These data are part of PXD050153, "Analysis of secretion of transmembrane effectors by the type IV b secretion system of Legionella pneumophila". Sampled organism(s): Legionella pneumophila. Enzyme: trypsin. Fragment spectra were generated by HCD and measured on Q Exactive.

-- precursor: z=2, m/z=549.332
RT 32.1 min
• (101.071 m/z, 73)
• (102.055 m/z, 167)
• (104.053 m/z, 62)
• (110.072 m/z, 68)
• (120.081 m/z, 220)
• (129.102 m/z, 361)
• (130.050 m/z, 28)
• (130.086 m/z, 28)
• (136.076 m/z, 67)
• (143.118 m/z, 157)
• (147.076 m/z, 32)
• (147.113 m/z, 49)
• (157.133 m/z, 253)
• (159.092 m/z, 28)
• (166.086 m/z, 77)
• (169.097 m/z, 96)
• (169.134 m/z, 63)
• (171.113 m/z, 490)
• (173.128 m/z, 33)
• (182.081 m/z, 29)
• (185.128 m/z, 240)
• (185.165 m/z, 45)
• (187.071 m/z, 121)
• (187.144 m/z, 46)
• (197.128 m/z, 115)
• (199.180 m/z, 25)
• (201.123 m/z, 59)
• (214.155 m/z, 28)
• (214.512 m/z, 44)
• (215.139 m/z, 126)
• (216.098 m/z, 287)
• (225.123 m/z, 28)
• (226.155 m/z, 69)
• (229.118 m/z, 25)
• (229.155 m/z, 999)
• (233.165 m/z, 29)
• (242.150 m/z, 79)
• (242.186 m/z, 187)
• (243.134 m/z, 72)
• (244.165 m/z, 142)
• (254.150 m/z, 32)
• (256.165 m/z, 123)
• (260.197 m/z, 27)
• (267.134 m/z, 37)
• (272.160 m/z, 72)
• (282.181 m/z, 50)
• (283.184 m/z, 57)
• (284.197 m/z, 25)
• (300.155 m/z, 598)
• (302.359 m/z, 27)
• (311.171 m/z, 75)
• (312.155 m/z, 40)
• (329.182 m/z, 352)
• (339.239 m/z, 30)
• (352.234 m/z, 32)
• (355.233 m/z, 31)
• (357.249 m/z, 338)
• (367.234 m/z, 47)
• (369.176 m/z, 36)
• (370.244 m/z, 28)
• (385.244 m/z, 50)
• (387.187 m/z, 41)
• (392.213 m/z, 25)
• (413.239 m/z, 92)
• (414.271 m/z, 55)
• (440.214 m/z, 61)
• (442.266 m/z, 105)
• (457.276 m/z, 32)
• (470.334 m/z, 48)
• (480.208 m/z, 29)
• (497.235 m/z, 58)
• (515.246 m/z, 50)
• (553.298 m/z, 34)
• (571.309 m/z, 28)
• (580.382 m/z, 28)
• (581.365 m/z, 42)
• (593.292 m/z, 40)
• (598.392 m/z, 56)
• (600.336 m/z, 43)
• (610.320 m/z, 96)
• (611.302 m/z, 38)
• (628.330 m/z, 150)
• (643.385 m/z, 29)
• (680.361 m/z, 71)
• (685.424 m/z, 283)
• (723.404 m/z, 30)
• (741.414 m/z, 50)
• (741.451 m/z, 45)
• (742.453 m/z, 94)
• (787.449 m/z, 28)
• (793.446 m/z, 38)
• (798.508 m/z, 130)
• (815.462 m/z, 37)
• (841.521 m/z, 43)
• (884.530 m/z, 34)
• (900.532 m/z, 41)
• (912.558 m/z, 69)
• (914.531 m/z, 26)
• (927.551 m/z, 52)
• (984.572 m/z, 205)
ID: LGELSQIKPL, very strong
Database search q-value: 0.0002 | Termini: one end was not made by the enzyme
Assignments: imm. Q at 101.07, imm. E at 102.06, a(2) at 143.12, b(2) at 171.11, internal-LS-CO at 173.13, internal-GE at 187.07, internal-LS at 201.12, internal-QI-CO at 214.16, internal-EL-CO at 215.14, internal-SQ at 216.10, internal-EL-H2O at 225.12, internal-KP at 226.16, y(2) at 229.16, internal-QI at 242.15, internal-IK at 242.19, internal-EL at 243.13, a(3) at 272.16, b(3) at 300.16, internal-LSQ-H2O at 311.17, internal-LSQ at 329.18, y(3)-H2O at 339.24, y(3) at 357.25, internal-QIK at 370.24, a(4) at 385.24, internal-GELS at 387.19, b(4) at 413.24, internal-LSQI at 442.27, internal-SQIK at 457.28, y(4) at 470.33, y(5)-NH3 at 581.37, y(5) at 598.39, a(6) at 600.34, b(6)-H2O at 610.32, b(6)-NH3 at 611.30, b(6) at 628.33, y(6) at 685.42, b(7)-H2O at 723.40, b(7) at 741.41, y(7) at 798.51, y(8) at 927.55, y(9) at 984.57